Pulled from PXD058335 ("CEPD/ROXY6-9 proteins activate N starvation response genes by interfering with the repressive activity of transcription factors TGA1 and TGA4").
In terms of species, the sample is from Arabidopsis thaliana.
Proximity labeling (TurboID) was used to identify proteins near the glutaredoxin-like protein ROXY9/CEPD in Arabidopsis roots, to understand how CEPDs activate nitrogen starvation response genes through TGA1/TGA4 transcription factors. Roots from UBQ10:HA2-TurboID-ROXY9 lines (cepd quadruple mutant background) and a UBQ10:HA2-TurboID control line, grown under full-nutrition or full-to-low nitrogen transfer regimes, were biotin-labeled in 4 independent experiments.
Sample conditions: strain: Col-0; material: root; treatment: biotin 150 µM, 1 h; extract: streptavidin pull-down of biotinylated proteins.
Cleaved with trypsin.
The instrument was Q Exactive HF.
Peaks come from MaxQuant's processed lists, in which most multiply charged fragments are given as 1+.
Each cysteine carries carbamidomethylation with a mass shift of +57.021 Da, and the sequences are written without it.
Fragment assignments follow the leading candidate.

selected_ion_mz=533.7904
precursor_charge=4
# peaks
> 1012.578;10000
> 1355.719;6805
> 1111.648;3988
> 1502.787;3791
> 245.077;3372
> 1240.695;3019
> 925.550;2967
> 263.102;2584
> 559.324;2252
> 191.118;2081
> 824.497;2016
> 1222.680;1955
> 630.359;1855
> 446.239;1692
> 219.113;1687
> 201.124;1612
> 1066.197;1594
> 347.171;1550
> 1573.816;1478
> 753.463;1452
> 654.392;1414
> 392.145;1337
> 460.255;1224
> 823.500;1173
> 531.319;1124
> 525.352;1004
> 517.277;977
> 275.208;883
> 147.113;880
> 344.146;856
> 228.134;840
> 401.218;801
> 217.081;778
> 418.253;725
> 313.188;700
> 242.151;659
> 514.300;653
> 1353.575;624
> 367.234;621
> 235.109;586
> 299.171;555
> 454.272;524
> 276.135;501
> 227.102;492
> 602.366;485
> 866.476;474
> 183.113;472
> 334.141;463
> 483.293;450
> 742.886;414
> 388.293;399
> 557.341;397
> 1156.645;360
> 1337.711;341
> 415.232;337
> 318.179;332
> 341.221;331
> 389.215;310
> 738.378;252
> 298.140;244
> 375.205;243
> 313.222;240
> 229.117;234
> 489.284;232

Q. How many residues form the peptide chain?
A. It has 20 residues.

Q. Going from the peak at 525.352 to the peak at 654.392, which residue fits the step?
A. The spacing of 129.040 matches glutamate (E), whose residue mass is 129.043.

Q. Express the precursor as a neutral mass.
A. The calculation (m/z − 1.00728) × 4 returns 2131.132 Da.

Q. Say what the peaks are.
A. 147.113 y1, 191.118 a2, 201.124 internal EV-CO, 217.081 internal DE-CO, 219.113 b2, 228.134 internal AVG, 229.117 internal EV, 235.109 internal FD-CO, 242.151 internal GAL, 245.077 internal DE, 263.102 internal FD, 275.208 y2, 299.171 internal AVGA, 313.188 internal GALA, 318.179 b3, 334.141 internal AFD, 341.221 internal VGAL, 344.146 internal DEV, 375.205 b4, 388.293 y3, 392.145 internal FDE, 446.239 b5, 454.272 y8-H2O^2, 525.352 y4, 559.324 b6, 602.366 a7, 630.359 b7, 654.392 y5, 742.886 y13-H2O^2, 753.463 y6, 824.497 y7, 925.550 y8, 1012.578 y9, 1111.648 y10, 1222.680 y11-H2O, 1240.695 y11, 1337.711 y12-H2O, 1355.719 y12, 1502.787 y13, 1573.816 y14

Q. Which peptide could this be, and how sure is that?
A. FAVGALAFDEVSTAVEHLKK 99%

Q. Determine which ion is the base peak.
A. What appears at m/z 1012.578 is y9, namely the last 9 residues (STAVEHLKK), charge 1+.